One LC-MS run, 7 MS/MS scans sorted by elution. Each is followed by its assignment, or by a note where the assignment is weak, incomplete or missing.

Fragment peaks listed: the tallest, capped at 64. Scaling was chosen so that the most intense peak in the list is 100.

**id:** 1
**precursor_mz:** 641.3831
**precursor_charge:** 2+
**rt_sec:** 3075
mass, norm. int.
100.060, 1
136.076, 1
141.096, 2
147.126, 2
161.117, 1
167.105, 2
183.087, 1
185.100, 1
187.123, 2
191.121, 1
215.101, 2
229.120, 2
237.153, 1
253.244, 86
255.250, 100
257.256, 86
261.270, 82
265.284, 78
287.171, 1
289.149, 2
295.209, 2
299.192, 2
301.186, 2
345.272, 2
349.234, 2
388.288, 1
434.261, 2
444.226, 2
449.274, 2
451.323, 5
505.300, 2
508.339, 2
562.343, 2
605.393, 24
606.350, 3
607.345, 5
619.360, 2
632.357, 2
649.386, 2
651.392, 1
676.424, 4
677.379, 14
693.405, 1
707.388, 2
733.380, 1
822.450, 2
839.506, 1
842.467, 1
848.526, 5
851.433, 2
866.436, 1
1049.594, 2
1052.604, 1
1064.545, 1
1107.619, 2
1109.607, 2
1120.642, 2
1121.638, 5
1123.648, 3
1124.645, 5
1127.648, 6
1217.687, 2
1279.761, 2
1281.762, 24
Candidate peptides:
  [+304.2071]-EATAPGK[+304.2071] - 90%
Observed mass: 1280.752 Da
Peak annotations: 434.26 -> b1 | 451.32 -> y1 | 505.30 -> b2 | 508.34 -> y2 | 605.39 -> y3 | 606.35 -> b3 | 649.39 -> a4 | 676.42 -> y4 | 677.38 -> b4 | 848.53 -> y6

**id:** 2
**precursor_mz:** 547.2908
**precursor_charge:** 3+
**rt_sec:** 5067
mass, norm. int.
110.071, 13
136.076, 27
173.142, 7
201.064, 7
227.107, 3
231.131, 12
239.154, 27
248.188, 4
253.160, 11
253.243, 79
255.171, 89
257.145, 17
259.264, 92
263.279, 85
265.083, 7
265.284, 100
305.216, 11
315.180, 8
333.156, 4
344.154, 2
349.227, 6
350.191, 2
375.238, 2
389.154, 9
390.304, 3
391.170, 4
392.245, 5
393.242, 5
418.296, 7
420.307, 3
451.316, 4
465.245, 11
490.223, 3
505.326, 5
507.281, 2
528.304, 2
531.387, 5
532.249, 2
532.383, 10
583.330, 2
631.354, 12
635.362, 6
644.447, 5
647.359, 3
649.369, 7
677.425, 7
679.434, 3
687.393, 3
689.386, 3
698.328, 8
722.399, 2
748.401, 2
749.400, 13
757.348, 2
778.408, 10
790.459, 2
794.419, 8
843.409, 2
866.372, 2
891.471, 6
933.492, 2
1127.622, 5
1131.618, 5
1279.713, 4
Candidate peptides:
  [+304.2071]-SLEDPYSQQIR - 90%
Observed mass: 1638.851 Da
Peak annotations: 136.08 -> Imm-Y | 305.22 -> whole tag | 392.25 -> b1 | 505.33 -> b2 | 631.35 -> y5 | 749.40 -> b4 | 794.42 -> y6 | 891.47 -> y7

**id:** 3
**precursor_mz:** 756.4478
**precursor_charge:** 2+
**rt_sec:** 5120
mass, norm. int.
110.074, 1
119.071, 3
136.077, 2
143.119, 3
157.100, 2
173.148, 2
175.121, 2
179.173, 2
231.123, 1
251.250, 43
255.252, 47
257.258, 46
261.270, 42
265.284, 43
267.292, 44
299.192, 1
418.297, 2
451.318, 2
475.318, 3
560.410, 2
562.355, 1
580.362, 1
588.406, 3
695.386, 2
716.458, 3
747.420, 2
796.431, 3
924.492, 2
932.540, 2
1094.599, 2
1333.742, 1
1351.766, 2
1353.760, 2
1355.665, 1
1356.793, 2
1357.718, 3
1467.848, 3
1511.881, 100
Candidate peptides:
  [+304.2071]-LGIQTDEK[+304.2071] - 90%
Observed mass: 1510.881 Da
Peak annotations: 418.30 -> b1 | 451.32 -> y1 | 475.32 -> b2 | 560.41 -> a3 | 562.36 -> y2-H2O | 580.36 -> y2 | 588.41 -> b3 | 695.39 -> y3 | 716.46 -> b4 | 796.43 -> y4 | 924.49 -> y5 | 932.54 -> b6 | 1094.60 -> y7 | 1511.88 -> precursor

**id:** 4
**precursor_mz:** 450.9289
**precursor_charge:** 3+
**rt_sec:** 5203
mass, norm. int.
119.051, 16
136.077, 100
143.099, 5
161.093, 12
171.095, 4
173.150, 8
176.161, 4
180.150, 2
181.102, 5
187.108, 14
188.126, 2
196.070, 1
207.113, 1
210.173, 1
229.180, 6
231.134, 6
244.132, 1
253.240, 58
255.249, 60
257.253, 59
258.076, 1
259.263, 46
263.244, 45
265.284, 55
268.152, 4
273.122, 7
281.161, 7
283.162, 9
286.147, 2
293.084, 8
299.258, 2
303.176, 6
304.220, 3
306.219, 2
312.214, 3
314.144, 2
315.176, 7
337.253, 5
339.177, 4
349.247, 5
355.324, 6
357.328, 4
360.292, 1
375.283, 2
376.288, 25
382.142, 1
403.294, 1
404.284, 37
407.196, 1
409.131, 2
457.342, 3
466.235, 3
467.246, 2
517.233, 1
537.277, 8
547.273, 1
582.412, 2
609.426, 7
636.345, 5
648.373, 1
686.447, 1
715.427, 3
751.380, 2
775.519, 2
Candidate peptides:
  [+304.2071]-VPVDVAYQR - 99%
Observed mass: 1349.765 Da
Peak annotations: 136.08 -> Imm-Y | 286.15 -> y2-NH3 | 303.18 -> y2 | 376.29 -> a1 | 404.28 -> b1 | 466.24 -> y3 | 537.28 -> y4 | 636.35 -> y5 | 715.43 -> b4 | 751.38 -> y6

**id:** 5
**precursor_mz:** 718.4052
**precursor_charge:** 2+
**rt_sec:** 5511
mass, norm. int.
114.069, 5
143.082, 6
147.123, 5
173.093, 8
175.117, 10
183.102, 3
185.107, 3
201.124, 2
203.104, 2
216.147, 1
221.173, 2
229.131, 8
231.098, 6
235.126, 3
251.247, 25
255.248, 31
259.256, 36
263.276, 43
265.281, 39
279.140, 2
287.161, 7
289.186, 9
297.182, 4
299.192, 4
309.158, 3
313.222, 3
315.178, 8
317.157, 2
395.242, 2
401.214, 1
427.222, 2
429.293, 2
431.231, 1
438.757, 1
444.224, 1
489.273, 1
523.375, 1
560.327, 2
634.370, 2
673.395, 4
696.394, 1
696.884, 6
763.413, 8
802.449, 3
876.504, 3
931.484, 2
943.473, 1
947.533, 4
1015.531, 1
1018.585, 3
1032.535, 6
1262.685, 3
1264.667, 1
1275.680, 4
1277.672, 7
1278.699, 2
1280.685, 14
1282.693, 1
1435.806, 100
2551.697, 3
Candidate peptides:
  [+304.2071]-VTEELAAATAR - 90%
Observed mass: 1434.796 Da
Peak annotations: 175.12 -> y1 | 229.13 -> y2-NH3 | 401.21 -> y4-NH3 | 489.27 -> y5 | 634.37 -> b3 | 673.40 -> y7 | 763.41 -> b4 | 802.45 -> y8 | 876.50 -> b5 | 931.48 -> y9 | 947.53 -> b6 | 1018.59 -> b7 | 1032.54 -> y10 | 1435.81 -> precursor

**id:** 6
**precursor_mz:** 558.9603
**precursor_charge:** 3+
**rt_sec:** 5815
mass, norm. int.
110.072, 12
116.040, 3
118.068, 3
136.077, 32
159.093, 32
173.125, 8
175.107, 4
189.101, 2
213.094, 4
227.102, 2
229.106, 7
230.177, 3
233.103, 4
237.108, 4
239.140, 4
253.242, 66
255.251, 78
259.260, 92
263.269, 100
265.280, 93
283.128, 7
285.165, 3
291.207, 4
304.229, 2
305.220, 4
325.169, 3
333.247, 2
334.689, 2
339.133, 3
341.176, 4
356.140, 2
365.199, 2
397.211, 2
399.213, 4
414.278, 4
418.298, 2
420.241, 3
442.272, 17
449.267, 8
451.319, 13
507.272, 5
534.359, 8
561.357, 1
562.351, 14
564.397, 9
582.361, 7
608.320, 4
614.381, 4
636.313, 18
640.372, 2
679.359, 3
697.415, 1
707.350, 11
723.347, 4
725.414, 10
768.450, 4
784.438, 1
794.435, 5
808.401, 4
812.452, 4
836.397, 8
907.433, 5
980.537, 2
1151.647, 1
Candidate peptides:
  [+304.2071]-DSEAEAWMK[+304.2071] - 90%
Observed mass: 1673.859 Da
Peak annotations: 159.09 -> Imm-W | 420.24 -> b1 | 451.32 -> y1 | 507.27 -> b2 | 582.36 -> y2 | 608.32 -> a3 | 636.31 -> b3 | 679.36 -> a4 | 707.35 -> b4 | 808.40 -> a5 | 836.40 -> b5 | 907.43 -> b6

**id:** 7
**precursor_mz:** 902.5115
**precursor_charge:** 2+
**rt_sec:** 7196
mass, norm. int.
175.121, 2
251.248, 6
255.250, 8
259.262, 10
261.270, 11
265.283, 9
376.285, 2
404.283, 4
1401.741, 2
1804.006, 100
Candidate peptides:
  [+304.2071]-VPSQLLNTELTER - 60%
Observed mass: 1803.008 Da
Peak annotations: 175.12 -> y1 | 376.29 -> a1 | 404.28 -> b1 | 1804.01 -> precursor

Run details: This sample is of Cricetulus griseus origin. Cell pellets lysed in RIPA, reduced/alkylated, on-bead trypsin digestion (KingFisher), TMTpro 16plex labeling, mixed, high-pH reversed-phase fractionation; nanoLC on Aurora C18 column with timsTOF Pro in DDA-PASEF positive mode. Conditions of this sample: run type: fraction series; strain: CHO-K1 GS; material: cells; extract: tryptic peptides, high pH reversed-phase fraction; fraction: fraction 2. Cleavage enzyme: trypsin. Which instrument? timsTOF Pro.